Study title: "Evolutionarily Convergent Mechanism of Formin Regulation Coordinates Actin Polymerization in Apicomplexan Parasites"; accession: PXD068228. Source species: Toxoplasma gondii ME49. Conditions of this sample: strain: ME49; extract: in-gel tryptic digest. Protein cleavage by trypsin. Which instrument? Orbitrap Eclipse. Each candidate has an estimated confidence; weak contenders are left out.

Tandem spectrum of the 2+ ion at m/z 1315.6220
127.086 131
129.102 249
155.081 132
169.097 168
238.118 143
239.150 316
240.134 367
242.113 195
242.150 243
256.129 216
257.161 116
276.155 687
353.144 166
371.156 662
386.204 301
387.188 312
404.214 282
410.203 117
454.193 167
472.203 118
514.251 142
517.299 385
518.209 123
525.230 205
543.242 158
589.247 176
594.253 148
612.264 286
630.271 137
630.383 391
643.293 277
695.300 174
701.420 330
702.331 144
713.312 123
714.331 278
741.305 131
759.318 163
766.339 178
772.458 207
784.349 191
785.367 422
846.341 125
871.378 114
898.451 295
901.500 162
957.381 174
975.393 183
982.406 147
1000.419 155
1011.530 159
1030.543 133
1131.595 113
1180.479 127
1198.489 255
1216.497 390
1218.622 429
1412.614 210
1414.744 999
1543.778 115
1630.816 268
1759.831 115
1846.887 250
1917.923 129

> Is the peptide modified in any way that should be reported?
No, none.

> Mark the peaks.
276.155	y2 +KE
404.214	y3 +Q
517.299	y4 +L
630.383	y5 +L
701.420	y6 +A
772.458	y7 +A
901.500	y8 +E
1030.543	y9 +E
1131.595	y10 +T
1218.622	y11 +S
1414.744	y13 +PV
1543.778	y14 +E
1630.816	y15 +S
1846.887	y17 +SE
1917.923	y18 +A
155.081	b2 +GP
242.113	b3 +S
410.203	b5 +PA
612.264	b7 +SD
713.312	b8 +T
784.349	b9 +A
871.378	b10 +S
1000.419	b11 +E
1216.497	b13 +SE
1412.614	b15 +PV
386.204	y3-18
387.188	y3-17
594.253	b7-18
695.300	b8-18
766.339	b9-18
982.406	b11-18
1198.489	b13-18
127.086	a2
169.097	int(PA)
238.118	int(SPA-18)
242.150	int(LQ)
256.129	int(SPA)
257.161	int(QK)
371.156	int(PASD)
472.203	int(PASDT)
514.251	int(PVSTE)
543.242	int(PASDTA)
643.293	int(PVSTEE)

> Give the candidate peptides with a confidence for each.
GPSPASDTASESEPVSTEEAALLQKE
Probability correct: 0.99

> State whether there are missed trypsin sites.
The sequence shows 1: after K25.